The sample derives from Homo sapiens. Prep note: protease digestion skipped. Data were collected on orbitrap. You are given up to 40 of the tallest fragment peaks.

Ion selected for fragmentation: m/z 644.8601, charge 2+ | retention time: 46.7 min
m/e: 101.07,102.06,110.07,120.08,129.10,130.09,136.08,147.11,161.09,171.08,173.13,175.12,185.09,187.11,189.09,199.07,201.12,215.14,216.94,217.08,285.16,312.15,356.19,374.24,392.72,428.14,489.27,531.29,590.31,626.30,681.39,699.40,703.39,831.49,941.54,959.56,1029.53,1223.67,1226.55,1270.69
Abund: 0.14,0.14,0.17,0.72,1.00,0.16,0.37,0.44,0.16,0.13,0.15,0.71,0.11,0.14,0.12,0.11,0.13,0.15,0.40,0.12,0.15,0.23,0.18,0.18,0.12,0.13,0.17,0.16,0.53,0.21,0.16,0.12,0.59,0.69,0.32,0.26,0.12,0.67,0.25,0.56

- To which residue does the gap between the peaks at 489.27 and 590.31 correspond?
  A gap of 101.04 fits threonine (T), residue mass 101.05.

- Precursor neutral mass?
  Subtract 1.00728 from the m/z and multiply the result by 2: 1287.706 Da.

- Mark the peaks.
    101.07 immonium Q
  102.06 a1
  129.10 y1-H2O
  130.09 y1-NH3
  147.11 y1
  189.09 a2
  199.07 b2-H2O
  217.08 b2
  312.15 b3-H2O
  374.24 y3
  489.27 y4
  590.31 y5
  681.39 b6-H2O
  699.40 b6
  703.39 y6
  831.49 y7
  941.54 y8-H2O
  959.56 y8
  1029.53 b9

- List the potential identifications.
  ESIQKITDNIK (confidence 99%)

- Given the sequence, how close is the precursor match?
  That is an error of +1.7 ppm, since the calculated m/z is 644.8590.

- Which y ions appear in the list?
  y1, y3, y4, y5, y6, y7 and y8.

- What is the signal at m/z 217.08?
  Peak m/z 217.08 -> b2: the first 2 residues (ES), charge 1+.